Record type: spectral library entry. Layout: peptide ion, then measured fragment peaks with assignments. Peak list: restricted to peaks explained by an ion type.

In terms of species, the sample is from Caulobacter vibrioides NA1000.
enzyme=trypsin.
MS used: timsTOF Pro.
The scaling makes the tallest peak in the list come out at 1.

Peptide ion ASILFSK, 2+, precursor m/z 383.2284
	201.125=0.04 [int SI]
	216.132=0.06 [y2-H2O]
	217.115=0.04 [y2-NH3]
	227.174=0.09 [int IL]
	234.143=0.35 [y2]
	254.150=0.10 [b3-H2O]
	272.157=0.02 [b3]
	296.196=0.03 [int SIL-H2O]
	314.206=0.12 [int SIL]
	348.192=0.16 [int LFS]
	363.201=0.16 [y3-H2O]
	374.243=0.02 [int ILF]
	381.213=1.00 [y3]
	476.289=0.07 [y4-H2O]
	494.297=0.92 [y4]
	589.374=0.05 [y5-H2O]
	590.363=0.02 [y5-NH3]
	607.384=0.30 [y5]
	676.402=0.05 [y6-H2O]
	694.415=0.28 [y6]
Confidence: confident, 99%

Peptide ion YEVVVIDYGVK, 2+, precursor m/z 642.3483
	229.119=0.01 [int EV]
	246.178=0.03 [y2]
	265.117=0.58 [a2]
	293.112=0.76 [b2]
	298.213=0.03 [int VVV]
	303.203=0.15 [y3]
	310.176=0.02 [int EVV-H2O]
	328.185=0.07 [int EVV]
	336.120=0.03 [int DYG]
	374.171=0.02 [b3-H2O]
	392.182=0.49 [b3]
	427.254=0.04 [int EVVV]
	435.190=0.06 [int DYGV]
	449.202=0.05 [int IDYG]
	463.254=0.09 [a4]
	466.266=0.33 [y4]
	473.242=0.02 [b4-H2O]
	491.249=0.18 [b4]
	562.324=0.03 [a5]
	581.292=0.30 [y5]
	590.319=0.04 [b5]
	694.376=0.54 [y6]
	793.444=1.00 [y7]
	892.514=0.76 [y8]
	991.582=0.66 [y9]
	1120.626=0.07 [y10]
Confidence: confident, 99%